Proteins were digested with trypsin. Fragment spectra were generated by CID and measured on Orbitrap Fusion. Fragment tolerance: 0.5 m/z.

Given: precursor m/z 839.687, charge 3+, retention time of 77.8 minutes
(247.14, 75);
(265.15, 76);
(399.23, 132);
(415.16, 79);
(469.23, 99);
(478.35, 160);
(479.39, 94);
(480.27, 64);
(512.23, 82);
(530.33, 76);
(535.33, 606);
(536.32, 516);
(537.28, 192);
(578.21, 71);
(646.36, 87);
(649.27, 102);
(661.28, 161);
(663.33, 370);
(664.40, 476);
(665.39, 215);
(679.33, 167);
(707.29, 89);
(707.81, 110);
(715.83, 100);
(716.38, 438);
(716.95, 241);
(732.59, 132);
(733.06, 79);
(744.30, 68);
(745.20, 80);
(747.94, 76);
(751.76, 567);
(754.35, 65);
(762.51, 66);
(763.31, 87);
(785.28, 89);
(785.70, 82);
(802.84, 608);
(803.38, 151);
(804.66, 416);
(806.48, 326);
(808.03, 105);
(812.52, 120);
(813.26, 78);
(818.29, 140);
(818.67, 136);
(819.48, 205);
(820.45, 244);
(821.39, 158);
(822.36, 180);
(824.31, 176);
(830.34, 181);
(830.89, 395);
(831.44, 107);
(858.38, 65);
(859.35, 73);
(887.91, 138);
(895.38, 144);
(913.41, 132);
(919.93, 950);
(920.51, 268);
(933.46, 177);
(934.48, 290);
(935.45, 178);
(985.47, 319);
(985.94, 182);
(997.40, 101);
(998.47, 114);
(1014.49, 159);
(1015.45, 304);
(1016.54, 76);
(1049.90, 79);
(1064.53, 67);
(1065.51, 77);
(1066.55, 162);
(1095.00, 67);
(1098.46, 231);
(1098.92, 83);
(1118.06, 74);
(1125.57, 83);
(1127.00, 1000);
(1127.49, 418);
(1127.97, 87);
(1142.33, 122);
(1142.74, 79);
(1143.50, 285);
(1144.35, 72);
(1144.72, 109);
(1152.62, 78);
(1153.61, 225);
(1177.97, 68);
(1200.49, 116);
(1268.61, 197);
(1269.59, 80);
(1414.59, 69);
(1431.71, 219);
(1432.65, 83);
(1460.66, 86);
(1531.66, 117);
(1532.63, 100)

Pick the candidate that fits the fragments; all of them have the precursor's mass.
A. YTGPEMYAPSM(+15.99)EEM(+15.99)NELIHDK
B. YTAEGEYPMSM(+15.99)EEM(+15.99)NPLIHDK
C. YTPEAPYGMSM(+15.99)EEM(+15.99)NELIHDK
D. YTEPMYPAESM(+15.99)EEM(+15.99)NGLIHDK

Option A, YTGPEMYAPSM(+15.99)EEM(+15.99)NELIHDK.

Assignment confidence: almost certain, 99%
Marked peaks: 247.14 b2-H2O, 265.15 b2, 399.23 y3, 512.23 y4, 530.33 b5-H2O, 661.28 b6-H2O, 679.33 b6, 751.76 b13²⁺ or y19³⁺, 802.84 y13²⁺, 824.31 b7-H2O, 895.38 b8-H2O, 913.41 b8, 919.93 y15²⁺, 985.47 y16²⁺, 997.40 y8-H2O, 998.47 y8-NH3, 1015.45 y8, 1016.54 y8 isotope, 1049.90 y17²⁺, 1098.46 y18²⁺, 1118.06 y19-H2O²⁺, 1127.00 y19²⁺